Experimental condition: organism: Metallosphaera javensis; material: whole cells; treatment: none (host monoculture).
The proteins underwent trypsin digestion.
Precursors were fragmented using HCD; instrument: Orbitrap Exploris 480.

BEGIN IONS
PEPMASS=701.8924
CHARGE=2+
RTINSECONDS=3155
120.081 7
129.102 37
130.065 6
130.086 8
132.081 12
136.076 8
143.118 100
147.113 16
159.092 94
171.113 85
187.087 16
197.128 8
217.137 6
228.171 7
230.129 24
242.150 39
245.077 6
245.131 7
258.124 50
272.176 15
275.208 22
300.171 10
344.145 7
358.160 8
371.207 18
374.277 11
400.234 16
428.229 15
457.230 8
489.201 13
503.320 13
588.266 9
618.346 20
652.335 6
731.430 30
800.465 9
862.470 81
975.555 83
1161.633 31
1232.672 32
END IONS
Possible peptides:
1) AVAWLMLDEVKK (0.99)
Mods: none
Molecular formula: C65H107N15O17S
Theoretical neutral mass: 1401.7690 Da
Precursor error: +0.9 ppm
Share of listed intensity explained: 92%
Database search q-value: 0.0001
Measured neutral mass: 1401.770 Da
Order not shown by the fragments: A1-V2
Ions assigned: 147.11 = y1; 275.21 = y2; 374.28 = y3; 503.32 = y4; 618.35 = y5; 731.43 = y6; 862.47 = y7; 975.56 = y8; 1161.63 = y9; 1232.67 = y10; 171.11 = b2; 242.15 = b3; 428.23 = b4; 129.10 = y1-H2O; 130.09 = y1-NH3; 143.12 = a2; 400.23 = a4; 217.14 = internal LM-CO; 228.17 = internal VK; 230.13 = internal AW-CO; 245.08 = internal DE; 245.13 = internal LM; 258.12 = internal AW; 272.18 = internal WL-CO; 300.17 = internal WL; 344.15 = internal DEV; 358.16 = internal LDE; 371.21 = internal AWL; 457.23 = internal LDEV; 489.20 = internal MLDE; 159.09 = immonium W